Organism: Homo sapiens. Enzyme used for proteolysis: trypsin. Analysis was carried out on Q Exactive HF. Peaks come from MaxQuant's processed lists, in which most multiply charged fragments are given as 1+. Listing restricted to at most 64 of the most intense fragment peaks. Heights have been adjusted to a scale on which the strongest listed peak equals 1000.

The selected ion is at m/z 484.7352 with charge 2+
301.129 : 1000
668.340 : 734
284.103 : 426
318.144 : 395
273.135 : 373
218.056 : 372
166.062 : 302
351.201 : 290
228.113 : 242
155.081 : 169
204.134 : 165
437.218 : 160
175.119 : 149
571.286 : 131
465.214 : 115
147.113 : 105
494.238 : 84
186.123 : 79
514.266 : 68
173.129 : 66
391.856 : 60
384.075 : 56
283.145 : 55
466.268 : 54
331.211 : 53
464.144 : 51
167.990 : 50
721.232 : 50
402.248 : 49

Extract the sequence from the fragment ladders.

Since the precursor at m/z 484.7352 has charge 2+, its neutral mass is 967.456 Da.

The y-ion series, read from the C-terminus, with a start of 19.018 (water plus a proton):
y1 147.113: +128.095 = K
y2 204.134: +57.021 = G
y3 351.201: +147.067 = F
y4 514.266: +163.065 = Y
y5 571.286: +57.020 = G
y6 668.340: +97.054 = P
Subtract the last y ion from the whole peptide (MH+): 300.12 = a gap that may be H + Y, or N + W (this step gives no order)

Putting the steps together: (300.12 Da)PGYFGK. This is not a full sequence.

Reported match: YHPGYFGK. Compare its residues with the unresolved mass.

The gap of 300.12 is YH, calculated 300.122.
Whole peptide: calculated 967.455 Da, measured 967.456.

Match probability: 0.99
Peaks accounted for:
147.11	y1
155.08	internal PG
186.12	y2-H2O
204.13	y2
273.14	a2
301.13	b2
318.14	internal PGY
351.20	y3
465.21	internal PGYF
514.27	y4
571.29	y5
668.34	y6